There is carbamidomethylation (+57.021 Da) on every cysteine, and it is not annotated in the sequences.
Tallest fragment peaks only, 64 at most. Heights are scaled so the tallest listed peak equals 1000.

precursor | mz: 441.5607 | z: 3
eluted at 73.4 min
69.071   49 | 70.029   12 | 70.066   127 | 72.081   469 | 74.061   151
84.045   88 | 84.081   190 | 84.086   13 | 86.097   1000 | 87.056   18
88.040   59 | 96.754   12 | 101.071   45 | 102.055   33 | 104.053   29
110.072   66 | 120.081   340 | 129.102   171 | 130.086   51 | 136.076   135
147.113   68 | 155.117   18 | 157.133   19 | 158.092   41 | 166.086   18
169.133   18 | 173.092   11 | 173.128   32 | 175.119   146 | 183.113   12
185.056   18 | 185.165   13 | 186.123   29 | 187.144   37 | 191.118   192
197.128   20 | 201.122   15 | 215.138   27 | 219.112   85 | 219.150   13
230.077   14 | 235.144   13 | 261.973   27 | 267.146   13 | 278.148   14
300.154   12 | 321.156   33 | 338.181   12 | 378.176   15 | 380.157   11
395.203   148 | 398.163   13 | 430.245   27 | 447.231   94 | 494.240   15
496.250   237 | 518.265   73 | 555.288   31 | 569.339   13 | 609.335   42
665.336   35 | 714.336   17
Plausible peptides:
1. DNGKAEVITGYR [high, 99%]
Mods: none
Formula: C56H91N17O20
Calculated monoisotopic mass: 1321.6626 Da
Precursor mass error: -1.8 ppm
Cleavages seen: 6 of 11
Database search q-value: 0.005
Observed mass: 1321.660 Da
Order not fixed by the main ion series: D1-N2, G3-V7
Annotated peaks:
ion	m/z
y1	175.119
y2	338.181
y3	395.203
y4	496.250
y5	609.335
b2	230.077
b7	714.336
y1-NH3	158.092
y2-NH3	321.156
y3-NH3	378.176
b4-NH3	398.163
a1	88.040
int(GK)	186.123
int(IT-CO)	187.144
int(IT-H2O)	197.128
int(IT)	215.138
int(AEV)	300.154
imm V	72.081
imm T	74.061
imm E-H2O	84.045
imm K-NH3	84.081
imm L/I	86.097
imm N	87.056
imm E	102.055
imm Y	136.076
Looks chimeric with: AFFAGSQR (2+, m/z 442.22): b2 219.112, y4 447.231, b5 494.240, y5 518.265, y6 665.336

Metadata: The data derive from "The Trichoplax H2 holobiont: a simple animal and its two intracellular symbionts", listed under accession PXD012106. The sample originates from Trichoplax sp. H2. Experimental condition: material: whole animals. Proteins were cut into peptides with trypsin. Instrument used: Q Exactive. Fragmentation used: HCD.